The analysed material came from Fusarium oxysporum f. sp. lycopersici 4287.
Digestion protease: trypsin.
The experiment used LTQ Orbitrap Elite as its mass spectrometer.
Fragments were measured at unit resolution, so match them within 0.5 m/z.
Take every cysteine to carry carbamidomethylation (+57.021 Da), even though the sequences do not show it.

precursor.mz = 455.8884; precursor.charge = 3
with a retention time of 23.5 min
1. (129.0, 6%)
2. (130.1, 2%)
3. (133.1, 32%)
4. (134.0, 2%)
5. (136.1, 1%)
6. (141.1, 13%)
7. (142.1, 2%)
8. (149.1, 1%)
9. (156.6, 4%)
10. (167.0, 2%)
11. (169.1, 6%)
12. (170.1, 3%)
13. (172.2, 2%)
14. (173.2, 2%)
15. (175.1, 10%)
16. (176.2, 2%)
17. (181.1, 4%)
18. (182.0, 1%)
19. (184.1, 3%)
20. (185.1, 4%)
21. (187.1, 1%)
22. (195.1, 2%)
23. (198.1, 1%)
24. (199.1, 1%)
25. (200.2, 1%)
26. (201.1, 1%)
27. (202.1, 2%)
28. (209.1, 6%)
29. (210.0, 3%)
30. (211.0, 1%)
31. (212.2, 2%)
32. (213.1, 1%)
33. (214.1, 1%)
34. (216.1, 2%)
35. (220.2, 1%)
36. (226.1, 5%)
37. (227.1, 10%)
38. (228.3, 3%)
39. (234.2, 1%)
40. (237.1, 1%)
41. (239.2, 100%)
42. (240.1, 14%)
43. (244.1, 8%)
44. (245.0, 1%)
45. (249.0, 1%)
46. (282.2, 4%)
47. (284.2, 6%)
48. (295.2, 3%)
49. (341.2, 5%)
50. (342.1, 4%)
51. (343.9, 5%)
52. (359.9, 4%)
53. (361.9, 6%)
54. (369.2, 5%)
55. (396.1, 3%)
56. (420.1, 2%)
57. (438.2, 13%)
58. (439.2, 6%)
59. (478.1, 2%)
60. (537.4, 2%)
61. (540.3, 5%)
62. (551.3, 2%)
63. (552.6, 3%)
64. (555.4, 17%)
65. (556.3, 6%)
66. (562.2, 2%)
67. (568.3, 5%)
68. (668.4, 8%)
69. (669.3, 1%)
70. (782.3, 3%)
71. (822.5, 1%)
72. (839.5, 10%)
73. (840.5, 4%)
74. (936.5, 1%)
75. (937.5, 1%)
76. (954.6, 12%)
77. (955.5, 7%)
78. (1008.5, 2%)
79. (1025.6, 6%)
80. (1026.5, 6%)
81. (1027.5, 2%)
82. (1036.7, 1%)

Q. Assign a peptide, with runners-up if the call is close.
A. DQPADGNLVSGHR
Assignment confidence: very strong, 99%

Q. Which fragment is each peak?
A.
  175.1 y1
  226.1 b2-H2O
  227.1 b2-NH3
  244.1 b2
  295.2 y2-NH3
  341.2 b3
  369.2 y3
  438.2 y4-H2O
  555.4 y5
  556.3 y5 isotope
  668.4 y6
  669.3 y6 isotope
  782.3 y7
  839.5 y8
  840.5 y8 isotope
  954.6 y9
  955.5 y9 isotope
  1025.6 y10

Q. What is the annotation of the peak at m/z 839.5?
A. The identity of the m/z 839.5 peak is y8: the last 8 residues (GNLVSGHR), charge 1+.